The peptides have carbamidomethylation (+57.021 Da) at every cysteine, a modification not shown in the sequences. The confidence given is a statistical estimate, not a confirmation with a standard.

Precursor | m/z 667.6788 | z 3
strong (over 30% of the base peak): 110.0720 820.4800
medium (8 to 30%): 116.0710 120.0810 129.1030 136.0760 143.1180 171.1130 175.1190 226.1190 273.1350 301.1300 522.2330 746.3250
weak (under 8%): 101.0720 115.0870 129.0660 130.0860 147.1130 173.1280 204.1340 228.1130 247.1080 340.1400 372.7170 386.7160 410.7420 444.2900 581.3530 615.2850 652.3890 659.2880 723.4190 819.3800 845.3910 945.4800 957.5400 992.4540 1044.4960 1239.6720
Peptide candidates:
#1 HYTVNFGPQHPAAHGVLR	0.99
Molecular formula: C91H133N29O23
Monoisotopic mass: 2000.0129 Da
Share of listed intensity explained: 65%
Protein's organism: Neurospora crassa
Measured neutral mass: 2000.015 Da
Peaks accounted for: 101.0720 = Imm-Q, 110.0720 = Imm-H, 120.0810 = Imm-F, 136.0760 = Imm-Y, 175.1190 = y1, 226.1190 = int(PQ), 273.1350 = a2, 301.1300 = b2, 410.7420 = y8(2+), 444.2900 = y4, 581.3530 = y5, 615.2850 = b5, 652.3890 = y6, 819.3800 = b7, 820.4800 = y8, 957.5400 = y9, 1044.4960 = b9, 1239.6720 = y12

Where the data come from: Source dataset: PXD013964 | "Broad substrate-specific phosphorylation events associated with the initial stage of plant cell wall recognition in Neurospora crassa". The analysed material came from Neurospora crassa. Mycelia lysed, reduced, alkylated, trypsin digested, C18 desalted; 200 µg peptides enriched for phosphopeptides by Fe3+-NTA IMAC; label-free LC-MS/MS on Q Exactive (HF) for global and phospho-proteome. Experimental condition: strain: FGSC 2489; genotype: wild type; medium: Vogel's salts, pre-grown on 2% sucrose; treatment: D-galacturonic acid + L-rhamnose; dose: 1 mM each; time: 2 minute. The proteins were cleaved with trypsin.